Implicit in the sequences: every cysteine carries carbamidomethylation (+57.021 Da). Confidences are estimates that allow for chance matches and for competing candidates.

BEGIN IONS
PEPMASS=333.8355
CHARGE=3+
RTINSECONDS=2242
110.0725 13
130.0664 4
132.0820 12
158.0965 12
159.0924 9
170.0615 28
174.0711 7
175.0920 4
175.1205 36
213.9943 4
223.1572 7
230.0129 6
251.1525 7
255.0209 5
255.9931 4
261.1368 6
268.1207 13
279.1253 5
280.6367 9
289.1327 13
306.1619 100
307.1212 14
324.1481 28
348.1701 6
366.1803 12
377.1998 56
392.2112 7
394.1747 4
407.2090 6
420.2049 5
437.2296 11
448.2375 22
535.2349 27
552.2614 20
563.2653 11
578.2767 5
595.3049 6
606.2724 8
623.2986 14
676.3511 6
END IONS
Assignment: WHLDAAMR, high
PTMs: none
Theoretical neutral mass: 998.4756 Da
Error: +9.0 ppm
Bond coverage: 7 of 7
From protein: Tyrosine-protein kinase CSK (CSK, P41240)
Residues: 423-430
Taxon: Homo sapiens
Order not shown by the fragments: none
Fragment assignments:
175.1205 y1
306.1619 y2
377.1998 y3
448.2375 y4
563.2653 y5
676.3511 y6
407.2090 y7²⁺
324.1481 b2
437.2296 b3
552.2614 b4
623.2986 b5
158.0965 y1-NH3
289.1327 y2-NH3
595.3049 a5
223.1572 int HL-CO
251.1525 int HL
366.1803 int HLD
110.0725 imm H
159.0924 imm W

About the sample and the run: Derived from Homo sapiens. Dissociation method: HCD.